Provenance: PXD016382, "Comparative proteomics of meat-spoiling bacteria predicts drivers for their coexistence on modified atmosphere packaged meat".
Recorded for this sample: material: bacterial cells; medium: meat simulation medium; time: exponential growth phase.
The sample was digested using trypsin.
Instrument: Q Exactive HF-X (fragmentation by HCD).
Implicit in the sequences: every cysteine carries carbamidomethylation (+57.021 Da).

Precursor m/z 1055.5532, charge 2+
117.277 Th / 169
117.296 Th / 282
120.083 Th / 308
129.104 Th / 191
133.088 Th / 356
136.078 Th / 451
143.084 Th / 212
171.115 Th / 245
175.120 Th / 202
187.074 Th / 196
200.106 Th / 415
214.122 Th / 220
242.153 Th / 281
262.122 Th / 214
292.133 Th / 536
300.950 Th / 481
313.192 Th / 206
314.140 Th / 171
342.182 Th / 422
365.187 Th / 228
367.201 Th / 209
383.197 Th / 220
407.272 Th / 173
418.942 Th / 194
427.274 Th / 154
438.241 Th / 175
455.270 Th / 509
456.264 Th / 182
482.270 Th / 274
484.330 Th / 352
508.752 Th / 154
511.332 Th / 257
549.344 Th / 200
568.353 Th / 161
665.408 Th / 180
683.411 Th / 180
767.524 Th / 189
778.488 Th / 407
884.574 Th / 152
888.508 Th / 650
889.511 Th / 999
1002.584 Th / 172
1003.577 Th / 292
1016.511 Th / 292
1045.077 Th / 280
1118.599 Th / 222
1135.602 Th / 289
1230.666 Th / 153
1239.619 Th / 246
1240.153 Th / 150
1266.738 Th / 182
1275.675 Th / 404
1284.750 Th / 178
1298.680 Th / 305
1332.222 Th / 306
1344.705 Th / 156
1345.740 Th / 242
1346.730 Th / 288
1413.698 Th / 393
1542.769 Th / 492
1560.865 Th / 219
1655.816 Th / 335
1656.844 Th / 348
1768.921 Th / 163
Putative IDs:
#1 AAAQLLEDYDATDLAAAFLK (99%)
Formula: C95H148N22O32
Monoisotopic mass: 2109.0630 Da
Precursor mass error: +13.7 ppm
Bond coverage: 10 of 19
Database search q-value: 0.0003
From protein: DEAD-box ATP-dependent RNA helicase CshA (cshA, A0AAW8RAM1)
Residues: 405-424
Neutral mass: 2109.092 Da
Interpreted peaks:
ion	m/z
b5	455.270
y14	1542.769
immonium Y	136.078
b4	342.182
y13	1413.698
y15	1655.816
immonium F	120.083
y12	1298.680
y10-NH3	1003.577
y11	1135.602
y11-NH3	1118.599
b3	214.122
b2	143.084
int AQL	313.192
y5	549.344
y1-H2O	129.104
b5-NH3	438.241
y3	407.272
y10-H2O	1002.584
y16	1768.921
b6	568.353
a5	427.274